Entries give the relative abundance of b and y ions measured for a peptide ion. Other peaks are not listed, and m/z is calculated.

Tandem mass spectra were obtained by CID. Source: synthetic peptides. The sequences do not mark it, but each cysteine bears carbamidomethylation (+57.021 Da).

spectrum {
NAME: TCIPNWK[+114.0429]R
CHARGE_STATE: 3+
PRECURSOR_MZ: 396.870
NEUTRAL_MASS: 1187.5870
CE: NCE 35
mz	I(rel) [%]	ion
175.1190	18	y1
209.1321	2	y2++
262.0856	44	b2
302.1717	33	y3++
359.1932	63	y4++
375.1697	37	b3
407.7196	59	y5++
417.2568	44	y2
464.2616	100	y6++
472.2224	10	b4
507.7449	6	b7++
544.2769	14	y7++
586.2654	18	b5
603.3362	23	y3
717.3791	3	y4
772.3447	3	b6
814.4318	4	y5
}

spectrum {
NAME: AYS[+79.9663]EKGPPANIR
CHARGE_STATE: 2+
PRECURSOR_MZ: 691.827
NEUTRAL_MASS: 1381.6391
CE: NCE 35
mz	I(rel) [%]	ion
235.1077	4	b2
288.2030	3	y2
334.1979	2	y6++
402.1061	8	b3
426.7561	7	y8++
473.2831	3	y4
491.2075	32	b9++
531.1487	4	b4
570.3358	6	y5
574.7766	23	y10++
604.7710	2	b11++
656.3083	5	y11++
659.2437	18	b5
667.3886	49	y6
716.2651	9	b6
724.4100	100	y7
813.3179	1	b7
852.5050	15	y8
910.3706	1	b8
981.4077	23	b9
1095.4507	2	b10
1208.5348	4	b11
}

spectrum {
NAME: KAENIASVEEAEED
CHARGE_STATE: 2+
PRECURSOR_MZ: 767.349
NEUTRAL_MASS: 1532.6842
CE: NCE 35
mz	I(rel) [%]	ion
263.0874	10	y2
329.1819	2	b3
392.1300	7	y3
443.2249	3	b4
463.1671	11	y4
536.2695	4	b10++
556.3090	38	b5
571.7880	6	b11++
592.2097	23	y5
627.3461	68	b6
636.3093	33	b12++
700.8306	100	b13++
714.3781	30	b7
721.2523	64	y6
813.4465	97	b8
820.3207	20	y7
907.3527	41	y8
942.4891	40	b9
978.3898	35	y9
1071.5317	39	b10
1091.4739	5	y10
1142.5688	46	b11
1205.5168	3	y11
1271.6113	59	b12
1334.5594	1	y12
}

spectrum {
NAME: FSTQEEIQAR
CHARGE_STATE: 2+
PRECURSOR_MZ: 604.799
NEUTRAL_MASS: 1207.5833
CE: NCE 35
mz	I(rel) [%]	ion
175.1190	4	y1
235.1077	6	b2
246.1561	20	y2
374.2146	54	y3
437.2249	9	y7++
464.2140	9	b4
487.2987	100	y4
531.2647	9	y9++
593.2566	17	b5
616.3413	52	y5
722.2991	11	b6
745.3839	78	y6
835.3832	17	b7
873.4424	30	y7
963.4418	13	b8
974.4902	20	y8
1034.4789	7	b9
1061.5222	6	y9
}